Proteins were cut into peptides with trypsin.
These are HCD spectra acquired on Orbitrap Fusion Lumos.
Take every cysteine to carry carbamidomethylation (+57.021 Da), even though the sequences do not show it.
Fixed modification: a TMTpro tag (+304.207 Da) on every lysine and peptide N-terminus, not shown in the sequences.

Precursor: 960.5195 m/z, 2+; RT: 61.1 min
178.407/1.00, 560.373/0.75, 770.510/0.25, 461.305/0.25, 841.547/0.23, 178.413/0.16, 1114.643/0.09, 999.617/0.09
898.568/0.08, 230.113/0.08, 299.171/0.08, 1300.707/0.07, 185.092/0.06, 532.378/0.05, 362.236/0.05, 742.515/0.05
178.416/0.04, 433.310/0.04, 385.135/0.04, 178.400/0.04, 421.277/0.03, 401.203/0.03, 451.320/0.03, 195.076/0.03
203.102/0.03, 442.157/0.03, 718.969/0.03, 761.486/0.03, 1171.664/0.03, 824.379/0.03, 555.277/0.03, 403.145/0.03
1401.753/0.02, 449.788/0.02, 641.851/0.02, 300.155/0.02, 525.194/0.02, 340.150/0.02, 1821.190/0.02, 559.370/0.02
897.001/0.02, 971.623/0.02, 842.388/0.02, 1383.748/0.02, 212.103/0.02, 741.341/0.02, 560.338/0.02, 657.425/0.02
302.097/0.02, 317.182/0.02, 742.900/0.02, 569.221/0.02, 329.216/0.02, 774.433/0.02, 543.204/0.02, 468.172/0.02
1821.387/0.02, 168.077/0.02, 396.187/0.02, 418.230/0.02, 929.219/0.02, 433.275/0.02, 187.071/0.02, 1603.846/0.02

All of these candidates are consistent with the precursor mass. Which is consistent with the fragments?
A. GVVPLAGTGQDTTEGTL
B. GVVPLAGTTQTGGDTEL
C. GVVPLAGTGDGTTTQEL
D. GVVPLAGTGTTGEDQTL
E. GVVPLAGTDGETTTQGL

E.

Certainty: very high, 99%
Peak labels: y3 +QGL (317.182); y4 +T (418.230); b1 +G (362.236); b2 +V (461.305); b3 +V (560.373); b4 +P (657.425); b5 +L (770.510); b6 +A (841.547); b7 +G (898.568); b8 +T (999.617); b9 +D (1114.643); b10 +G (1171.664); b11 +E (1300.707); b12 +T (1401.753); b14 +TT (1603.846); y3-H2O (299.171); y3-NH3 (300.155); y4-NH3 (401.203); b12-H2O (1383.748); a2 (433.310); a3 (532.378); a5 (742.515); a8 (971.623); int(TT-H2O) (185.092); int(GE) (187.071); int(TT) (203.102); int(TQ-H2O) (212.103); int(TQ) (230.113); int(DGE) (302.097); int(TDGE) (403.145); int(PLAGTD) (555.277)